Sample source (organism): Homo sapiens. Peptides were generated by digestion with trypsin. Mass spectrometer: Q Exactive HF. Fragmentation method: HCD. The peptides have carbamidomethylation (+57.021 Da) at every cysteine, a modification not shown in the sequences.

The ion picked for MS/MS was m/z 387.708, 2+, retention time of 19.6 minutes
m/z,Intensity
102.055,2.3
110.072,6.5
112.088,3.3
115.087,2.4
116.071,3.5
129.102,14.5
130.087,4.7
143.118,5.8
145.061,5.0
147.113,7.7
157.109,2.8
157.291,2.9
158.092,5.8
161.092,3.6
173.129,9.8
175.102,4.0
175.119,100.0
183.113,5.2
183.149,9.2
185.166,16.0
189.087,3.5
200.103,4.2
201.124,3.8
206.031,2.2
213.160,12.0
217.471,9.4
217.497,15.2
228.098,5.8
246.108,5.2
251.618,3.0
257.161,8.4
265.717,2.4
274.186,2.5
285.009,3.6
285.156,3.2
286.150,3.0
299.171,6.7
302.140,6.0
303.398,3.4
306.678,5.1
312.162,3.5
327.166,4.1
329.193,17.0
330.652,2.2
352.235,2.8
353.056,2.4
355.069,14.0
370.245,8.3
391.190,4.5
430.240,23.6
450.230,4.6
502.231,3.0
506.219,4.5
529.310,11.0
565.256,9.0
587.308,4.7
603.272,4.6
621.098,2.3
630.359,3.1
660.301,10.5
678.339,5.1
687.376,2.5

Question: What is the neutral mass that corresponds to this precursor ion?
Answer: Using (m/z − 1.00728) × 2, the mass is 773.401 Da.

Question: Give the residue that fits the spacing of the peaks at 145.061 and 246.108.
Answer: For a gap of 101.047, the match is threonine (T), with residue mass 101.048.

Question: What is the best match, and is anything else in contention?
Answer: SGTVTPGR, 0.99

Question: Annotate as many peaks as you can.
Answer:
112.088 → imm(R-NH3)
145.061 → b2
157.109 → y1-H2O
158.092 → y1-NH3
173.129 → internal TV-CO
175.119 → y1
183.113 → internal TV-H2O
201.124 → internal TV
228.098 → b3-H2O
246.108 → b3
306.678 → y6-H2O++
327.166 → b4-H2O
329.193 → y3
430.240 → y4
529.310 → y5
630.359 → y6
687.376 → y7

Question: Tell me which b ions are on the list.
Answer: b2 and b3.

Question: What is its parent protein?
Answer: Neuronal growth regulator 1 (NEGR1, Q7Z3B1), residues 232 to 239.

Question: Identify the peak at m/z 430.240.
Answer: The ion at m/z 430.240 is y4, corresponding to the last 4 residues (TPGR), charge 1+.

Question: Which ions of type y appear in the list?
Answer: y1, y3, y4, y5, y6 and y7.